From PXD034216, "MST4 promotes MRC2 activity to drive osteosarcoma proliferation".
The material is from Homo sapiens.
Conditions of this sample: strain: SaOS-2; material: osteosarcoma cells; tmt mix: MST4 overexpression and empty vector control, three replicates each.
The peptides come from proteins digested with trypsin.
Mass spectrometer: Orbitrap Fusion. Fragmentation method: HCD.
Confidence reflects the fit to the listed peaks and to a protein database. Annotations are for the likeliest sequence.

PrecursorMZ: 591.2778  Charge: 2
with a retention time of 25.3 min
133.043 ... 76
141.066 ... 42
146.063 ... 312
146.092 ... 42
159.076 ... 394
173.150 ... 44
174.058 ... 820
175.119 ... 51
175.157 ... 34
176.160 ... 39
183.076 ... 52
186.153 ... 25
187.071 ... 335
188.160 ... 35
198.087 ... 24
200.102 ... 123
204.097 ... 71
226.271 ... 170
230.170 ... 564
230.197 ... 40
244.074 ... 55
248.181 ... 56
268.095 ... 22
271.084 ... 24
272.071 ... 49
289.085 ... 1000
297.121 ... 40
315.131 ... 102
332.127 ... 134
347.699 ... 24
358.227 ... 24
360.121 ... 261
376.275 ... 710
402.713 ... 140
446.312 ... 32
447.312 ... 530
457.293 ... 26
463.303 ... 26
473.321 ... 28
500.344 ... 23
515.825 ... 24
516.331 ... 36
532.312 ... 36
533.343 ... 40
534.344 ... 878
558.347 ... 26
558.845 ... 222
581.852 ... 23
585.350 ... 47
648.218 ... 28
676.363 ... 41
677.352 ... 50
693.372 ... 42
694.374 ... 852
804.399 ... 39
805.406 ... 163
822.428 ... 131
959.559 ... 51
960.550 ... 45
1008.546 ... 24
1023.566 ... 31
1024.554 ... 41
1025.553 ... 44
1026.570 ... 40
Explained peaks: y1+ +K(+229.16) (376.275), y2+ +A (447.312), y3+ +S (534.344), y4+ +C(+57.02) (694.374), y5+ +Q (822.428), b1+ +(+42.01)-M (174.058), b2+ +D (289.085), b3+ +A (360.121), y3-H2O+ (516.331), y4-H2O+ (676.363), y4-NH3+ (677.352), y5-NH3+ (805.406), y5-H2O++ (402.713), a1+ (146.063), a3+ (332.127), internal SA-H2O (141.066), internal SA (159.076), internal DA (187.071), internal AQ (200.102), internal DAQ (315.131), immonium C(cam) (133.043), whole tag (230.170)
Ranked matches:
1. (+42.01)-MDAQC(+57.02)SAK(+229.16)	0.99
Elemental formula: C44[13C]4H81N12[15N]O17S2
Theoretical neutral mass: 1180.5419 Da
Mass error: -0.8 ppm
Matched intensity: 81%
Cleavages seen: 7 of 7
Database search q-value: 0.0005
Source protein: Choline-phosphate cytidylyltransferase A (PCYT1A, P49585)
Organism: Homo sapiens
Order not fixed by the main ion series: none